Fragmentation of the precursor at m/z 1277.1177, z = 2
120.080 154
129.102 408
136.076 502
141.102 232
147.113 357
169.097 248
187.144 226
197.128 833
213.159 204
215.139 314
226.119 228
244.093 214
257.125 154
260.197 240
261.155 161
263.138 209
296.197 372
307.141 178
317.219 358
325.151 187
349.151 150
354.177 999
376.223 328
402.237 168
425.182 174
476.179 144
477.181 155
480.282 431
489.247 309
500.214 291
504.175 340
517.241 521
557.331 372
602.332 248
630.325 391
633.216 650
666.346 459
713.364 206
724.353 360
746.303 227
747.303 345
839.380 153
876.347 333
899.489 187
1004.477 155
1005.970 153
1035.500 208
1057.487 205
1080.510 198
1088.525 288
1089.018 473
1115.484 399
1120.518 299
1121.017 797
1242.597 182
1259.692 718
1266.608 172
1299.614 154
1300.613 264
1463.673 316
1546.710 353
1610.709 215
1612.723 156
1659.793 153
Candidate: unknown

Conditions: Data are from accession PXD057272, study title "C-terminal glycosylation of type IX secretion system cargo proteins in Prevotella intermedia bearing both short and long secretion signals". Organism(s): Prevotella intermedia ATCC 25611 = DSM 20706. The sample: strain: ATCC 25611; medium: brain-heart infusion and tryptic soy broth with hemin, vitamin K and cysteine; time: 24 h growth. The digestion used trypsin. Acquisition instrument: Orbitrap Fusion Lumos.